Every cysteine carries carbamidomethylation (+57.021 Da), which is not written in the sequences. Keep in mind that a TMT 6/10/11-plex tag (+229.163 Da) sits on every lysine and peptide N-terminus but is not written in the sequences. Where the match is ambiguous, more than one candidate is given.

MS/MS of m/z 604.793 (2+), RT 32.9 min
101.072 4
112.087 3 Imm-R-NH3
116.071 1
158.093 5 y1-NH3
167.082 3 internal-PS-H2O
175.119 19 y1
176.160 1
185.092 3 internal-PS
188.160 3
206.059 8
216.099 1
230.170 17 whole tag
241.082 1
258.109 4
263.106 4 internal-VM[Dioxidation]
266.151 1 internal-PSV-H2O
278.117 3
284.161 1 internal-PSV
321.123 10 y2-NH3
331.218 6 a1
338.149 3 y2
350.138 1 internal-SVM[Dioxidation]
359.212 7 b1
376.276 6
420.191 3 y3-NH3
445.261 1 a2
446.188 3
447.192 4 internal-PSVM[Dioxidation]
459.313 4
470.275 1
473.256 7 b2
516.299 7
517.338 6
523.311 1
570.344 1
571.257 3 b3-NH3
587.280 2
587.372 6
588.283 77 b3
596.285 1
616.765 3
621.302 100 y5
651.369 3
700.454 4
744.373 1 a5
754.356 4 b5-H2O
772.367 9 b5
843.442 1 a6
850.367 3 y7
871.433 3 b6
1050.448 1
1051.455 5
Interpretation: ENDPSVM[Dioxidation]R - 90%
PTMs: dioxidation on M7; Backbone bonds with an ion: 6 of 7; Species: Mus musculus; Measured neutral mass: 1207.571 Da; Residues whose order the peaks leave open: P4-S5

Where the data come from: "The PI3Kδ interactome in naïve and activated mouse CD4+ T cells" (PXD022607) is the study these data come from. Biological source: Mus musculus. Affinity purification of biotin-tagged PI3K p110δ from primary mouse CD4+ T cells, compared with control purifications from BirA-only mice, identifies the p110δ interactome. Purifications from unstimulated and TCR-stimulated cells were compared, and the interactome of naïve CD4+ T cells was compared with that of IL-2-expanded T cell blasts. Three independent experiments were TMT10plex-labelled and pooled. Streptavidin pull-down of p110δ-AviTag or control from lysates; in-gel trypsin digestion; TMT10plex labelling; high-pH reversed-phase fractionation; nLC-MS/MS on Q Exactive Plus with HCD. The sample: material: CD4+ T cell blasts; extract: streptavidin affinity purification; mixed: p110δ-AviTag vs control pull-down, unstimulated vs TCR-stimulated. For digestion, trypsin was used. The peptide ions were fragmented by HCD; the mass spectrometer was Q Exactive Plus.